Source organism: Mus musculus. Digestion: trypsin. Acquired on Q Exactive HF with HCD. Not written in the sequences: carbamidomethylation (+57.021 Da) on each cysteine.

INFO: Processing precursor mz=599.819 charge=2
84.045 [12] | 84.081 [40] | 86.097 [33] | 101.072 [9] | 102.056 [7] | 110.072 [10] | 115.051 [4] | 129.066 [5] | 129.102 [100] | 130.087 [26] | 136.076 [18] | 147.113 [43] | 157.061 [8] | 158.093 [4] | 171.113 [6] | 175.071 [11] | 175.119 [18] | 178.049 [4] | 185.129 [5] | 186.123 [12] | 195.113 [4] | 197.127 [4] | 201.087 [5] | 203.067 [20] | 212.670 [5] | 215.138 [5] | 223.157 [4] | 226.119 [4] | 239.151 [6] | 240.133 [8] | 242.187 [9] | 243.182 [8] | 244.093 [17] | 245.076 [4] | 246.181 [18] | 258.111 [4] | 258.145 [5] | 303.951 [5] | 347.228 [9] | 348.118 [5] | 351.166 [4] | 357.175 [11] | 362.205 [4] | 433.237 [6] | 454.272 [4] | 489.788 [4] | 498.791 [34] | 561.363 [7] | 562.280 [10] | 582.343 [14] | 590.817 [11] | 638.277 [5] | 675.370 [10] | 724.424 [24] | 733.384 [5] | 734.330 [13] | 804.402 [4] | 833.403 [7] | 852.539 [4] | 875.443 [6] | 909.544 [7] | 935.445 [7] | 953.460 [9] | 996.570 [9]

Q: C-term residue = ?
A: K, that is, lysine.

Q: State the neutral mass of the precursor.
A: Multiplying (m/z − 1.00728) by 2 gives a neutral mass of 1197.623 Da.

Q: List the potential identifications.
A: SDSGKYTLTVK
Confidence in the match: very high

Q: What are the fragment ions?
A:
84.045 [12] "unknown" | 84.081 [40] "Imm-K-NH3" | 86.097 [33] "Imm-L/I" | 101.072 [9] "unknown" | 102.056 [7] "unknown" | 110.072 [10] "unknown" | 115.051 [4] "unknown" | 129.066 [5] "unknown" | 129.102 [100] "y1-H2O" | 130.087 [26] "y1-NH3" | 136.076 [18] "Imm-Y" | 147.113 [43] "y1" | 157.061 [8] "unknown" | 158.093 [4] "unknown" | 171.113 [6] "unknown" | 175.071 [11] "a2" | 175.119 [18] "unknown" | 178.049 [4] "unknown" | 185.129 [5] "unknown" | 186.123 [12] "unknown" | 195.113 [4] "unknown" | 197.127 [4] "unknown" | 201.087 [5] "unknown" | 203.067 [20] "b2" | 212.670 [5] "unknown" | 215.138 [5] "unknown" | 223.157 [4] "unknown" | 226.119 [4] "unknown" | 239.151 [6] "unknown" | 240.133 [8] "unknown" | 242.187 [9] "unknown" | 243.182 [8] "unknown" | 244.093 [17] "unknown" | 245.076 [4] "unknown" | 246.181 [18] "y2" | 258.111 [4] "unknown" | 258.145 [5] "unknown" | 303.951 [5] "unknown" | 347.228 [9] "y3" | 348.118 [5] "unknown" | 351.166 [4] "unknown" | 357.175 [11] "unknown" | 362.205 [4] "unknown" | 433.237 [6] "unknown" | 454.272 [4] "unknown" | 489.788 [4] "y9-H2O++" | 498.791 [34] "y9++" | 561.363 [7] "y5" | 562.280 [10] "unknown" | 582.343 [14] "unknown" | 590.817 [11] "precursor-H2O++" | 638.277 [5] "b6" | 675.370 [10] "unknown" | 724.424 [24] "y6" | 733.384 [5] "unknown" | 734.330 [13] "unknown" | 804.402 [4] "unknown" | 833.403 [7] "unknown" | 852.539 [4] "unknown" | 875.443 [6] "unknown" | 909.544 [7] "y8" | 935.445 [7] "b9-H2O" | 953.460 [9] "b9" | 996.570 [9] "y9"

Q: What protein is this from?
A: Titin (Ttn, A2ASS6), residues 30902 to 30912.

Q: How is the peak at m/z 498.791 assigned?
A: The peak at m/z 498.791 comes from y9++, that is, the last 9 residues (SGKYTLTVK), charge 2+.

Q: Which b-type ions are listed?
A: b2, b6 and b9.